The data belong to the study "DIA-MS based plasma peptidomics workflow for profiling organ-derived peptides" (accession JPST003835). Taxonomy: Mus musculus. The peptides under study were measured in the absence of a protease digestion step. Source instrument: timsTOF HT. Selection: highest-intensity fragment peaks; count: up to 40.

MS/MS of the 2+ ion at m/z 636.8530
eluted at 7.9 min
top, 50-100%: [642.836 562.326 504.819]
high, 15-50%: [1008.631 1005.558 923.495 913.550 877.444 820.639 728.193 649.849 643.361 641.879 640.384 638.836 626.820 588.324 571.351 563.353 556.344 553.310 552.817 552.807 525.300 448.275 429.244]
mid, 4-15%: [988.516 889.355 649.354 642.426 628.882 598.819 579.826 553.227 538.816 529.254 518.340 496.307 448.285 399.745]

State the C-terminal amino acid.
Methionine, i.e. M.

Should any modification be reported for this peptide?
No, nothing to report.

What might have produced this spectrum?
PAVKEKGGKLDM, 99%

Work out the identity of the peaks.
b(9)++ (448.275), b(10)-NH3++ (496.307), b(10)++ (504.819), b(5) (525.300), y(10)++ (552.807), b(11)++ (562.326), y(11)++ (588.324), y(8) (877.444), y(9)-NH3 (988.516), y(9) (1005.558), b(10) (1008.631)

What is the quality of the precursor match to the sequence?
+0.5 ppm, based on a calculated m/z of 636.8527.